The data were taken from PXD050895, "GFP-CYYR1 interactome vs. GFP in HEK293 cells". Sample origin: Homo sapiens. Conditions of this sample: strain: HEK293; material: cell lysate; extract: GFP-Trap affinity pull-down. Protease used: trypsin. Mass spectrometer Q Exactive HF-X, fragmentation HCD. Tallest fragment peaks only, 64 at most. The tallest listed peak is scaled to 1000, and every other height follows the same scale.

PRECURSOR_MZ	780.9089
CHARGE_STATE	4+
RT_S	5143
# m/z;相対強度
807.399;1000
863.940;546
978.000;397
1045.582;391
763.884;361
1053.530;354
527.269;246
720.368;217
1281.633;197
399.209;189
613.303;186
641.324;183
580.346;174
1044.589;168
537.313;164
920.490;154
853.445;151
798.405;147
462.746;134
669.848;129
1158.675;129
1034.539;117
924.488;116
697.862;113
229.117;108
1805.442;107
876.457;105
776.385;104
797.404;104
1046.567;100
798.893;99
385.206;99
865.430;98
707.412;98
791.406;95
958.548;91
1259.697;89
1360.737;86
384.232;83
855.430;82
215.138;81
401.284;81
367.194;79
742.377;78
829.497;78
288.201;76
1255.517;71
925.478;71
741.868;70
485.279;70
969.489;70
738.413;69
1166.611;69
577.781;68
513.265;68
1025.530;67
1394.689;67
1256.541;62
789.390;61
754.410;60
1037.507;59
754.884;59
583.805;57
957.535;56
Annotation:
m/z 527.27: y5+
m/z 797.40: y8+ +GGR
m/z 399.21: y8++
m/z 1025.53: y10+ +LN[Deamidated]
m/z 513.27: y10++
m/z 577.78: y11++ +E
m/z 613.30: y12++ +A
m/z 669.85: y13++ +L
m/z 720.37: y14++ +T
m/z 763.88: y15++ +S
m/z 807.40: y16++ +S
m/z 863.94: y17++ +L
m/z 920.49: y18++ +L
m/z 978.00: y19++ +D
m/z 1034.54: y20++ +I
m/z 384.23: b4+
m/z 738.41: b8+
m/z 853.45: b9+ +D
m/z 924.49: b10+ +A
m/z 462.75: b10++
m/z 1053.53: b11+ +E
m/z 1166.61: b12+ +I
m/z 583.81: b12++
m/z 1281.63: b13+ +D
m/z 641.32: b13++
m/z 697.86: b14++ +L
m/z 754.41: b15++ +L
m/z 1394.69: b28++
m/z 754.88: y15-H2O++
m/z 798.41: y16-H2O++
m/z 798.89: y16-NH3++
m/z 855.43: y17-NH3++
m/z 969.49: y19-NH3++
m/z 215.14: int. TL
m/z 229.12: int. LD
Match: GGLRPGSLDAEIDLLSSTLAELN[Deamidated]GGRGHASR (probable, 95%)
Formula: C130H218N42O47 | Monoisotopic mass: 3119.5960 Da | Intensity explained: 67% | Cleavages seen: 18 of 30 | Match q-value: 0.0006 | Protein: Thyroid receptor-interacting protein 6 (TRIP6, Q15654) | Organism: Homo sapiens | Measured neutral mass: 3119.606 Da | Residues the ladder does not order: G1-R4, P5-L8, L22-N23, G24-R26, G27-H28, A29-R31